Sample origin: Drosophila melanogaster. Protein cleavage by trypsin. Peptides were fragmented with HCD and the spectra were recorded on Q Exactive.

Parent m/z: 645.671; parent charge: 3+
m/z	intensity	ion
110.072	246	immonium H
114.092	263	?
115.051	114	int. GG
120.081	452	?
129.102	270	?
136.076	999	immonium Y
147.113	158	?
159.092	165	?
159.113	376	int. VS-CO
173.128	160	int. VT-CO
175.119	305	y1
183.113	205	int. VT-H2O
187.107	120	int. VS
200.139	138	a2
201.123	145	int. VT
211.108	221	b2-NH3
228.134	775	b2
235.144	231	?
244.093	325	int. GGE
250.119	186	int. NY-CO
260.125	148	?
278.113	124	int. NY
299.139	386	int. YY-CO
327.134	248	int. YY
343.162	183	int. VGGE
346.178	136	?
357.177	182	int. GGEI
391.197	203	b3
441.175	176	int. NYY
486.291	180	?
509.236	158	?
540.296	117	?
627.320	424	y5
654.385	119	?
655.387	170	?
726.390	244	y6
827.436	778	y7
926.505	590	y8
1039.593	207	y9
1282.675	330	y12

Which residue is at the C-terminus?
The residue is arginine (R).

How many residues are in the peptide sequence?
It has 17 residues.

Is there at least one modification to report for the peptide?
None to report.

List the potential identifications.
INYYVGGEIVTVSHLDR
Conf.: 0.99

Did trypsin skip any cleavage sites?
No, none.

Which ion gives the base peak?
The signal at m/z 136.076 is annotated immonium Y: the immonium ion of tyrosine.